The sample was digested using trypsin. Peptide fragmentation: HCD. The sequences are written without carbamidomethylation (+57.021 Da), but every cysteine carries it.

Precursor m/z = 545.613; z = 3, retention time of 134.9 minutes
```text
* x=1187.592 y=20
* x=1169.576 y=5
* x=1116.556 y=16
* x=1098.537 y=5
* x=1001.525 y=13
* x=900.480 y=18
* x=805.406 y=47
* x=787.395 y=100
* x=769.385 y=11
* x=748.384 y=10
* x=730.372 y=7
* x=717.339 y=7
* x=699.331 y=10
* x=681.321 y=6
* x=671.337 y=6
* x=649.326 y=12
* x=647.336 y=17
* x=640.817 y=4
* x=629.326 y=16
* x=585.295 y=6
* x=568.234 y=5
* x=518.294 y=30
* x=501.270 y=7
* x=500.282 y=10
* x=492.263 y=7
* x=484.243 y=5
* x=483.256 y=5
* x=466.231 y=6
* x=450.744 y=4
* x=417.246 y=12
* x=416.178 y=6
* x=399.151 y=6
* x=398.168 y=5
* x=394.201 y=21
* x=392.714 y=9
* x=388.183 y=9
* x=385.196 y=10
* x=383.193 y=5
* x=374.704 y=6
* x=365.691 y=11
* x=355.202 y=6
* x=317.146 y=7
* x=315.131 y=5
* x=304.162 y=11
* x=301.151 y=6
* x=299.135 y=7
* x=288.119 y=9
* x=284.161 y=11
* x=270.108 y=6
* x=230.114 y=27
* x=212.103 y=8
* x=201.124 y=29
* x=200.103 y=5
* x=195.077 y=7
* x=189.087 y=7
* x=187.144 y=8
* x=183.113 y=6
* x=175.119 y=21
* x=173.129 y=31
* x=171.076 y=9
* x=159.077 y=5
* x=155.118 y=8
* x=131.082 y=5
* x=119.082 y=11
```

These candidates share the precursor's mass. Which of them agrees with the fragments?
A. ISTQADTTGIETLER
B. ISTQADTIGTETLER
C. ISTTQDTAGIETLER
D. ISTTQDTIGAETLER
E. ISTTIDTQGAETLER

ISTQADTIGTETLER, listed as B. The counts of b and y ions that match are 8 for A, 10 for B, 6 for C, 6 for D and 6 for E.

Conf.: firm, 99%
Fragment ions:
| m/z | ion |
|---|---|
| 787.395 | y7-H2O |
| 805.406 | y7 |
| 173.129 | a2 |
| 518.294 | y4 |
| 201.124 | b2 |
| 230.114 | int. TQ |
| 175.119 | y1 |
| 394.201 | y7-H2O^2 |
| 1187.592 | y11-H2O |
| 900.480 | y8-H2O |
| 647.336 | y5 |
| 1116.556 | y10-H2O |
| 629.326 | y5-H2O |
| 1001.525 | y9-H2O |
| 417.246 | y3 |
| 304.162 | y2 |
| 284.161 | b3-H2O |
| 365.691 | y6-H2O^2 |
| 748.384 | y6 |
| 699.331 | b7-H2O |
| 500.282 | y4-H2O |
| 288.119 | int. ADT |
| 388.183 | int. STQA |
| 171.076 | int. ST-H2O |
| 212.103 | int. TQ-H2O |
| 299.135 | int. STQ-H2O |
| 730.372 | y6-H2O |
| 717.339 | b7 |
| 189.087 | int. ST |
| 501.270 | b5 |
| 317.146 | int. STQ |
| 301.151 | int. TQA |
| 183.113 | b2-H2O |
| 270.108 | int. ADT-H2O |
| 416.178 | int. TQAD |
| 483.256 | b5-H2O |
| 484.243 | b5-NH3 |
| 315.131 | int. QAD |
| 159.077 | int. GT |
| 131.082 | int. GT-CO |
| 200.103 | int. QA |
| 450.744 | y8-H2O^2 |